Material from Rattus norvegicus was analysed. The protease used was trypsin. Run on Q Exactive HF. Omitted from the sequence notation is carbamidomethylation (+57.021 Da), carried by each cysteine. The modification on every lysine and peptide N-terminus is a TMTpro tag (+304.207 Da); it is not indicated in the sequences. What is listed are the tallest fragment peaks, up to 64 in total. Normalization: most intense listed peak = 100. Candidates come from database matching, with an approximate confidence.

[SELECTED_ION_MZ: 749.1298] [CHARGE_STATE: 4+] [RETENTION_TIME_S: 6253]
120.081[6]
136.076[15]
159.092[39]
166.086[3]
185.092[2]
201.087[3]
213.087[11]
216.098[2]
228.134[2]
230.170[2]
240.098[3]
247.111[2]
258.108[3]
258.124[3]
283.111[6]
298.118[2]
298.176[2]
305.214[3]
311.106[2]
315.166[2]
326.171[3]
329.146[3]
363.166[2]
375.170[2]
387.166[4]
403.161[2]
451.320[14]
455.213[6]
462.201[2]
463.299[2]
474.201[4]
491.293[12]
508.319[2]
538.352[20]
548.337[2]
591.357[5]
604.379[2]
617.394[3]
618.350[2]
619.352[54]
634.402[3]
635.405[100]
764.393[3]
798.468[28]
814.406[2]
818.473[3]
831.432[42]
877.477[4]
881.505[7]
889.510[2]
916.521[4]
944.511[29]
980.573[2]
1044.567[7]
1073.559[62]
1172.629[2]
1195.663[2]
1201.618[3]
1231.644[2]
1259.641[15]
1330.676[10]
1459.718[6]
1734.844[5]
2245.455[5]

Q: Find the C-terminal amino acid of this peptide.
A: It is lysine (K).

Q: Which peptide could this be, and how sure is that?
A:
* WQPDIEWAEQFSGAVM[Oxidation]YPSK | almost certain, 99%

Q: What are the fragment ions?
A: y1 +K 451.32; y2 +S 538.35; y3 +P 635.41; y4 +Y 798.47; y6 +VM[Oxidation] 1044.57; y8 +GA 1172.63; b1 +W 491.29; b2 +Q 619.35; b4 +PD 831.43; b5 +I 944.51; b6 +E 1073.56; b7 +W 1259.64; b8 +A 1330.68; b9 +E 1459.72; b11 +QF 1734.84; y3-H2O 617.39; y5-CH4SO 881.51; y6-CH4SO 980.57; y9-CH4SO 1195.66; b4-NH3 814.41; a1 463.30; a2 591.36; a5 916.52; a7 1231.64; internal PS 185.09; internal AE 201.09; internal PD 213.09; internal SGA 216.10; internal GAV 228.13; internal EQ-H2O 240.10; internal VM[Oxidation] 247.11; internal EQ 258.11; internal WA 258.12; internal M[Oxidation]Y-CO 283.11; internal M[Oxidation]Y 311.11; internal SGAV 315.17; internal PDI 326.17; internal AEQ 329.15; internal QFS 363.17; internal GAVM[Oxidation] 375.17; internal EWA 387.17; internal PDIE 455.21; F immonium 120.08; Y immonium 136.08; W immonium 159.09; tag ion 305.21